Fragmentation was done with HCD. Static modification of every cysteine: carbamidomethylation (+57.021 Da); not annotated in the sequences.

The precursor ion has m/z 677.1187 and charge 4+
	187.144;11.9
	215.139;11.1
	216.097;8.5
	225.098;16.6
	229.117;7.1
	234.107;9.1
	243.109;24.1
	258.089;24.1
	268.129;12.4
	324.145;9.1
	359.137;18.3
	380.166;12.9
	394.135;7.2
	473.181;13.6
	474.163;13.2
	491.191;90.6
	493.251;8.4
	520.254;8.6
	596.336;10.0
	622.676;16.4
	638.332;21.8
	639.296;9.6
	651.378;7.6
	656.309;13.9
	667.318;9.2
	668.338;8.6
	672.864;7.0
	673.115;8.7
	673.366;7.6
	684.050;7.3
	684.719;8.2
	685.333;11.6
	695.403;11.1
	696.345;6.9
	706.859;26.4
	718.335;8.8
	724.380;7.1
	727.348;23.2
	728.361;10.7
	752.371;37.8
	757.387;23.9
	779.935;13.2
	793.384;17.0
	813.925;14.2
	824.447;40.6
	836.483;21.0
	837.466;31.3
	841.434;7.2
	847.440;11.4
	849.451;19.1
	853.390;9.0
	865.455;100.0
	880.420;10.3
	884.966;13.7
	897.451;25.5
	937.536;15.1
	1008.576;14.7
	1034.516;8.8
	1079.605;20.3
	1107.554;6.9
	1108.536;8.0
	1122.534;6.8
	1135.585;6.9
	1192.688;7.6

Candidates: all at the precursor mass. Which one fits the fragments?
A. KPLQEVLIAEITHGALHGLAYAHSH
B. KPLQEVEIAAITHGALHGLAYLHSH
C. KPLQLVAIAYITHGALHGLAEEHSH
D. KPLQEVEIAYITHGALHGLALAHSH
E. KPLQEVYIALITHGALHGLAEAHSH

B - KPLQEVEIAAITHGALHGLAYLHSH.

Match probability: 99%
Peak annotations: internal IT-CO at 187.144; internal IT at 215.139; y2-H2O at 225.098; internal EV at 229.117; y2 at 243.109; y3 at 380.166; y4 at 493.251; b5 at 596.336; b18+++ at 622.676; y12++ at 638.332; y5 at 656.309; precursor-NH3++++ at 672.864; precursor-NH3++++ M+1 at 673.115; precursor-NH3++++ M+2 at 673.366; b20+++ at 684.050; b6 at 695.403; y13++ at 706.859; y6 at 727.348; y14++ at 757.387; b15++ at 779.935; y15++ at 813.925; b7 at 824.447; b16++ at 836.483; y16++ at 849.451; y17++ at 884.966; y8 at 897.451; b8 at 937.536; b9 at 1008.576; y9 at 1034.516; b10 at 1079.605; b11 at 1192.688